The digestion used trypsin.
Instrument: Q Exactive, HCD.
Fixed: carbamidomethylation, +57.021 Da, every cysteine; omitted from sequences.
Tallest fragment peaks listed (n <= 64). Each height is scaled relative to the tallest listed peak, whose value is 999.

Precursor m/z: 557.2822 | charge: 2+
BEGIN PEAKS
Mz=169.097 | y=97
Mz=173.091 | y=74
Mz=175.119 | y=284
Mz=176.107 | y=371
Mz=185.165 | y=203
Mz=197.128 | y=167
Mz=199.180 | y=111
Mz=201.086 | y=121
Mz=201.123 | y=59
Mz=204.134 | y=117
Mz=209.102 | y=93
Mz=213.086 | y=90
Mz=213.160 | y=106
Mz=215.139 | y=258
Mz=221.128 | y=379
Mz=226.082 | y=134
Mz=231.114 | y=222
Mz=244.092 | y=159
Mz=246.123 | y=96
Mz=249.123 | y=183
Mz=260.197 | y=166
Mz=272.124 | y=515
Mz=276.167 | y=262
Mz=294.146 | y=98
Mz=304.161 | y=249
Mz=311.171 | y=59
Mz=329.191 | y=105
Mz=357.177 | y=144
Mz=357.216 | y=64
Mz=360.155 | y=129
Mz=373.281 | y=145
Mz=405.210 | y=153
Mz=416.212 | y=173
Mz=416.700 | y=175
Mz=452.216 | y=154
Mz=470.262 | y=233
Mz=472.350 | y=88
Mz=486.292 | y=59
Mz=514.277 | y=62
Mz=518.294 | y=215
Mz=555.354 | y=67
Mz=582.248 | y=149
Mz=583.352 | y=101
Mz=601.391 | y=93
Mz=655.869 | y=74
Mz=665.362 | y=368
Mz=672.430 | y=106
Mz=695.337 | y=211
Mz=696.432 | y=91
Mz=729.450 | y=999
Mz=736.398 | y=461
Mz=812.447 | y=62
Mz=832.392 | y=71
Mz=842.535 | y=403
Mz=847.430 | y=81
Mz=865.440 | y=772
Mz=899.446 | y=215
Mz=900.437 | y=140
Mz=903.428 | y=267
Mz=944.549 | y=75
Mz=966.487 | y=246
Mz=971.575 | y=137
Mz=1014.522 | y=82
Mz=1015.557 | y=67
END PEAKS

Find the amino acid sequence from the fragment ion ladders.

The precursor's neutral mass is 1112.550 Da, given m/z 557.2822 and charge 2+.

From a start of water plus a proton (19.018), the y ions read from the C-terminal end:
y1 175.119: +156.101 = R
y2 276.167: +101.048 = T
y3 405.210: +129.043 = E
y4 518.294: +113.084 = L/I
y5 665.362: +147.068 = F
y6 736.398: +71.036 = A
y7 865.440: +129.042 = E
y8 966.487: +101.047 = T
From the last y ion to the intact peptide (MH+): 147.07 = F

Assigned peptide FTEAFLETR, theoretical mass 1112.550 Da. The ladders do not distinguish L from I.

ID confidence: confident
Peak identities:
175.119: y1
276.167: y2
405.210: y3
518.294: y4
665.362: y5
736.398: y6
865.440: y7
966.487: y8
249.123: b2
847.430: y7-18
231.114: b2-18
360.155: b3-18
221.128: a2